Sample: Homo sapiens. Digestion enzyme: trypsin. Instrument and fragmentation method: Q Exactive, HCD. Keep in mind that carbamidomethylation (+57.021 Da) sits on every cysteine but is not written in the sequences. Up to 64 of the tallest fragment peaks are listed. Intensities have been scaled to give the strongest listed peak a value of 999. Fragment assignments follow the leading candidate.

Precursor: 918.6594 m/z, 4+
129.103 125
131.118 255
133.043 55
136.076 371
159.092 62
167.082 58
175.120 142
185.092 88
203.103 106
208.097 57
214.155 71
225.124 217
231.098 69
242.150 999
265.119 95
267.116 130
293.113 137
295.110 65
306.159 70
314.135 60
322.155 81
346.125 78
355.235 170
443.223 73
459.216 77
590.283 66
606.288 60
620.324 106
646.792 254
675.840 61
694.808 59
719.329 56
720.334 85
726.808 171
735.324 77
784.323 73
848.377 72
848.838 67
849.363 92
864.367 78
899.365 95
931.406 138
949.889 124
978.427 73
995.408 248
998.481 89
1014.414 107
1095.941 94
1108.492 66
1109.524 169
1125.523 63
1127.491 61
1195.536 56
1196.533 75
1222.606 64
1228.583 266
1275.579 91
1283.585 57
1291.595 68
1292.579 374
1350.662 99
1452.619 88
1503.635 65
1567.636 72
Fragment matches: 175.120 = y1 +R; 322.155 = y2 +M(+15.99); 459.216 = y3 +H; 606.288 = y4 +F; 735.324 = y5 +Q(+0.98); 864.367 = y6 +E; 995.408 = y7 +M; 1108.492 = y8 +I; 1195.536 = y9 +S; 1292.579 = y10 +P; 646.792 = y10^2+; 1452.619 = y11 +C; 726.808 = y11^2+; 1567.636 = y12 +D; 784.323 = y12^2+; 848.838 = y13^2+ +E; 899.365 = y14^2+ +T; 949.889 = y15^2+ +T; 1014.414 = y16^2+ +E; 1095.941 = y17^2+ +Y; 242.150 = b2 +IQ; 355.235 = b3 +I; 1222.606 = b11; 1350.662 = b12 +Q; 675.840 = b12^2+; 931.406 = y7-CH4SO; 1228.583 = y10-CH4SO; 694.808 = y11-CH4SO^2+; 1503.635 = y12-CH4SO; 225.124 = b2-NH3; 214.155 = a2; 167.082 = int PS-H2O; 185.092 = int PS; 203.103 = int TT; 231.098 = int ET; 265.119 = int YE-CO; 267.116 = int MY-CO; 293.113 = int YE; 295.110 = int MY; 346.125 = int TED; 133.043 = Imm-C(cam); 136.076 = Imm-Y; 1196.533 = y9 M+1
Ranked matches:
- IQIFEKGDFSGQMYETTEDCPSIMEQ(+0.98)FHM(+15.99)R (prob. 55%)
- IQIFEKGDFSGQMYETTEDCPSIM(+15.99)EQ(+0.98)FHMR (prob. 30%)
- IQIFEKGDFSGQMYETTEDCPSIMEQ(+0.98)FH(+15.99)MR (prob. 15%)
Localization is not certain.
Protein: Gamma-crystallin S (CRYGS, P22914); Residues: 96-125; Organism: Homo sapiens; Neutral mass: 3670.608 Da